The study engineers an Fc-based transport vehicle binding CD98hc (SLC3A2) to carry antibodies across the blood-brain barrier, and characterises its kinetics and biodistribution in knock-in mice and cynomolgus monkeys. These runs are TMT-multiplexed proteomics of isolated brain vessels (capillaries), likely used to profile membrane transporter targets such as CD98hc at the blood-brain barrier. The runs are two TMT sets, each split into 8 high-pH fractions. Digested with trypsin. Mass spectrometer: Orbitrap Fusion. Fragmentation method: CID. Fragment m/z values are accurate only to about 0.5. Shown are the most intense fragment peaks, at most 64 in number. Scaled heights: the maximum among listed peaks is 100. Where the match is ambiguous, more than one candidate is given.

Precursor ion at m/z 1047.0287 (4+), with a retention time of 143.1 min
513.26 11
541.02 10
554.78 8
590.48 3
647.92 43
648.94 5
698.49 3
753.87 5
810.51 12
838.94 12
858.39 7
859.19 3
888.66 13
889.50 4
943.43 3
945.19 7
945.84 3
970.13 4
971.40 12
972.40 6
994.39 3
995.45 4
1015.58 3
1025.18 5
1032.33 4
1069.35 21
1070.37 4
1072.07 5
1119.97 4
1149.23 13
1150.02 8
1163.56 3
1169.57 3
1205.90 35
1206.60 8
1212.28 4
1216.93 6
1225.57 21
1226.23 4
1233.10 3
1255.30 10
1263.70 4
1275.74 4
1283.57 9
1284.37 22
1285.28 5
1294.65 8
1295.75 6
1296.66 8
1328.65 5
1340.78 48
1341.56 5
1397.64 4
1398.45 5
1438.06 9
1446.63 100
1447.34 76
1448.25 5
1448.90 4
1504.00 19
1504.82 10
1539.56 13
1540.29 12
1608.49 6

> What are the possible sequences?
(+229.16)-APDAGGC(+57.02)LHADPDLGVLC(+57.02)PTGC(+57.02)QLQEALLQQERPIR
How sure: 99%

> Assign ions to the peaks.
* 541.02 = y4
* 970.13 = y16++
* 1069.35 = y18++
* 1149.23 = y19++
* 1205.90 = y20++
* 1255.30 = y21++
* 1283.57 = y22++
* 1397.64 = y24++
* 1446.63 = y25++
* 1504.00 = y26++
* 1539.56 = y27++
* 513.26 = b3
* 698.49 = b6
* 858.39 = b7
* 971.40 = b8
* 554.78 = b9++
* 590.48 = b10++
* 1294.65 = b11
* 647.92 = b11++
* 753.87 = b13++
* 810.51 = b14++
* 838.94 = b15++
* 888.66 = b16++
* 1025.18 = b18++
* 1296.66 = b23++
* 1206.60 = y10-NH3
* 859.19 = b7 M+1
* 972.40 = b8 M+1
* 1295.75 = b11 M+1